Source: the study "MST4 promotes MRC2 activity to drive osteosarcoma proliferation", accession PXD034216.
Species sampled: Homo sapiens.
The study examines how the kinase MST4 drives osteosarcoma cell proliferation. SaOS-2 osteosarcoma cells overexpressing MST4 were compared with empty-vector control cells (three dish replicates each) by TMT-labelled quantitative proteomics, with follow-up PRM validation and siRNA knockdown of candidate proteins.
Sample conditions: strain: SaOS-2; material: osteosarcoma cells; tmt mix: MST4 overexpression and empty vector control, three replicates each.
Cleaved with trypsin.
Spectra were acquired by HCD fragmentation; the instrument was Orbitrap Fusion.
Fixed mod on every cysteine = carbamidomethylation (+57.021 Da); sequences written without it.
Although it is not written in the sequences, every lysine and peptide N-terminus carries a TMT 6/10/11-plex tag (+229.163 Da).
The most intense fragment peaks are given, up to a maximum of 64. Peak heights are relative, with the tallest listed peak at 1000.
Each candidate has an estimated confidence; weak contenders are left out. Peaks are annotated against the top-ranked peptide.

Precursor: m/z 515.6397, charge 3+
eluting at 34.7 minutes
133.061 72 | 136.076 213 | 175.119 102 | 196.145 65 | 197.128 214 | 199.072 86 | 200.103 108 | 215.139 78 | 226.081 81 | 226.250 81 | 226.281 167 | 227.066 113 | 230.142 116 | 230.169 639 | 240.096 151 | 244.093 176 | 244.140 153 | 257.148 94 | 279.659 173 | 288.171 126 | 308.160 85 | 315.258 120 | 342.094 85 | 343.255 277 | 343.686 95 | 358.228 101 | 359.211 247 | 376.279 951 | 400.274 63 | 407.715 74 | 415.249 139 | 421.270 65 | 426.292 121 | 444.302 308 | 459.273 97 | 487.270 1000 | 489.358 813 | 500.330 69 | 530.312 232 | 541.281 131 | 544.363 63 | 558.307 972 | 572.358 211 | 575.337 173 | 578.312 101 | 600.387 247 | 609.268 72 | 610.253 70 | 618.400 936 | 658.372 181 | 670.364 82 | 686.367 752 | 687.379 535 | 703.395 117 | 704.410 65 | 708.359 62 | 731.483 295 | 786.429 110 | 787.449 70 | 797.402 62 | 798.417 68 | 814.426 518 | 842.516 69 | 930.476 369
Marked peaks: 376.279: y1, 489.358: y2, 618.400: y3, 731.483: y4, 359.211: b1, 487.270: b2, 558.307: b3, 686.367: b4, 814.426: b5, 600.387: y3-H2O, 842.516: y5-NH3, 421.270: y5-H2O^2+, 541.281: b3-NH3, 797.402: b5-NH3, 459.273: a2, 530.312: a3, 658.372: a4, 786.429: a5, 200.103: internal QA, 230.169: whole tag
Ranking:
#1 EQAQQIELK [99%]
Formula: C62[13C]8H119N15[15N]2O21
Theoretical neutral mass: 1543.8976 Da
Intensity explained: 59%
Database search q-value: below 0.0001
Protein: Presequence protease, mitochondrial (PITRM1, Q5JRX3)
Measured neutral mass: 1543.897 Da
Stretches of unproven order: none